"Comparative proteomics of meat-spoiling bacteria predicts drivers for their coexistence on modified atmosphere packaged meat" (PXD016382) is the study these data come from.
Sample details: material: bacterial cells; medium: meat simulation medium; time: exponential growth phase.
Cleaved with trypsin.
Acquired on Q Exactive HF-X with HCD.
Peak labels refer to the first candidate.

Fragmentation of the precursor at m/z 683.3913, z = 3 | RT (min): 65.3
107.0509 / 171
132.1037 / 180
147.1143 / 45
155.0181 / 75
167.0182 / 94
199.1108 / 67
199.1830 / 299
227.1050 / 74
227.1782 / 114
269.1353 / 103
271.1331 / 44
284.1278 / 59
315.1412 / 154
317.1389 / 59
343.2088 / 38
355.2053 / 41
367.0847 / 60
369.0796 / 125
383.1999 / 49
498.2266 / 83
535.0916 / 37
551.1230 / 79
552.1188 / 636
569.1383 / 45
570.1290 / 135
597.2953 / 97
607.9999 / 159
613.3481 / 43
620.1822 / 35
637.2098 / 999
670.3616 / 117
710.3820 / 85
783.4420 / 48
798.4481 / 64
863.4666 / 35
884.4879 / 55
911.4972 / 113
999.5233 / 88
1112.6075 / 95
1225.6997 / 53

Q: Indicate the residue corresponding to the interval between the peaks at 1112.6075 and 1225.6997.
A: The difference is 113.0922, which corresponds to leucine or isoleucine (L/I), residue mass 113.0841.

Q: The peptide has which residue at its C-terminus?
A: Lysine [K].

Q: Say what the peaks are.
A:
y1+	147.11
y6+	670.36
y7+	783.44
y8+	884.49
y9+	999.52
y10+	1112.61
y11+	1225.70
y11++	613.35
y15++	798.45
y17++	911.50
y17+++	608.00
b2+	227.18
a2+	199.18
internal-PEG	284.13
internal-PEGV	383.20
internal-PEGVD	498.23
internal-PEGVDV	597.30

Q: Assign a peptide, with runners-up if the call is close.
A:
* IIPEGVDVILDTIGHDTLK (confidence 0.99)